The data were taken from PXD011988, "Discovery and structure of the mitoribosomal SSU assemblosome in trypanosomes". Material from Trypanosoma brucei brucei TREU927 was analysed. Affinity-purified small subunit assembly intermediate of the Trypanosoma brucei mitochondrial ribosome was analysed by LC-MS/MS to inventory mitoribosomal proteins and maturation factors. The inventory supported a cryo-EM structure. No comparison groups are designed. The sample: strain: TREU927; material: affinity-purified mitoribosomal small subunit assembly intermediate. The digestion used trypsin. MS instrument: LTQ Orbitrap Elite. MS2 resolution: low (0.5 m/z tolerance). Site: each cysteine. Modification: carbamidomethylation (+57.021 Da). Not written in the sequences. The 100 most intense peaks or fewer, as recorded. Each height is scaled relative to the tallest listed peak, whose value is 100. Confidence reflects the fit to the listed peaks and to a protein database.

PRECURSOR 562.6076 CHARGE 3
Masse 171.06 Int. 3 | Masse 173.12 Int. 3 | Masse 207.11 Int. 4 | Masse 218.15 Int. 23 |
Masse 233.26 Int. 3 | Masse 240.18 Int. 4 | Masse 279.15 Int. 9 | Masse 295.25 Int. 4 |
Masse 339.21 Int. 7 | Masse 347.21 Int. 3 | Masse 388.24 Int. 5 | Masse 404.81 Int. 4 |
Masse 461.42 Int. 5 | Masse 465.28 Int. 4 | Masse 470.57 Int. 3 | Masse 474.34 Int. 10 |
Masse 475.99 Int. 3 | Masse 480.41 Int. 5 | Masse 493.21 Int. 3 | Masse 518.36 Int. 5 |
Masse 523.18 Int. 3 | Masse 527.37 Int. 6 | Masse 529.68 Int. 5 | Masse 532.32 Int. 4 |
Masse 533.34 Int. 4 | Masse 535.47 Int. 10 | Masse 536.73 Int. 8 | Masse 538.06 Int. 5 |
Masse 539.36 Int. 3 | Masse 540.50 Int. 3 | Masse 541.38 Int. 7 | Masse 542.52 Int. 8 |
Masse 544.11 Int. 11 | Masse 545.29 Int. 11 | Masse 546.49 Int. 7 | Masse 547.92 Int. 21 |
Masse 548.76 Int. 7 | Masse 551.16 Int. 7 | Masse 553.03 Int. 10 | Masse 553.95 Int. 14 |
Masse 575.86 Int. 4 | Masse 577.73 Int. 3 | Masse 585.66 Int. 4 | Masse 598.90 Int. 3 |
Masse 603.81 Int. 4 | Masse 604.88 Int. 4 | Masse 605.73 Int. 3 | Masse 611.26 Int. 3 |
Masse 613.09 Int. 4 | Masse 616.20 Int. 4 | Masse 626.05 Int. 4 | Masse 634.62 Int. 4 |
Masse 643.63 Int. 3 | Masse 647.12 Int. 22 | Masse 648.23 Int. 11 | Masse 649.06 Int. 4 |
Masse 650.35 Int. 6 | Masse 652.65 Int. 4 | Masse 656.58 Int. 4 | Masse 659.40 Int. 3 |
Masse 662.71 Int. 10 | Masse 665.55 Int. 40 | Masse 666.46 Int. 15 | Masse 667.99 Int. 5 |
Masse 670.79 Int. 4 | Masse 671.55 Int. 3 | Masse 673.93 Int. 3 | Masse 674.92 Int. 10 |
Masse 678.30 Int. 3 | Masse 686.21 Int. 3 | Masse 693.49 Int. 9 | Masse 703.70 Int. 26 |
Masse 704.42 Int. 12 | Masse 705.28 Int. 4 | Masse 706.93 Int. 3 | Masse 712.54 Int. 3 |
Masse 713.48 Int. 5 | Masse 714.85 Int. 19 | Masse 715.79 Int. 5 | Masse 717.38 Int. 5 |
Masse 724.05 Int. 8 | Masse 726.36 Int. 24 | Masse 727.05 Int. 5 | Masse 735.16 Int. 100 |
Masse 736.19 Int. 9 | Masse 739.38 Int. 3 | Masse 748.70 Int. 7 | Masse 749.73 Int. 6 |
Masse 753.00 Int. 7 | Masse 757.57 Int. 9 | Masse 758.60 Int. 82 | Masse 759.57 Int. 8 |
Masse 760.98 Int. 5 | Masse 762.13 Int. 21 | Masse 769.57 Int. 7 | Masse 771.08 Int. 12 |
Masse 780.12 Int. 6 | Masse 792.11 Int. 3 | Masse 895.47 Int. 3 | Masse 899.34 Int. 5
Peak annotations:
171.06	b2
218.15	y2
474.34	b9^2
611.26	y5
665.55	y11^2
714.85	y12^2
735.16	b13^2
739.38	y6
758.60	y13^2
Top candidate: GLSVPELTQQMFDAK with a sodium ion in place of a proton (+21.982 Da) (unlocalised)
Reliability: 90%
Protein match: Tubulin beta chain (TB927.1.2330, Q4GYY6)
Protein positions: 283-297
Neutral mass: 1684.801 Da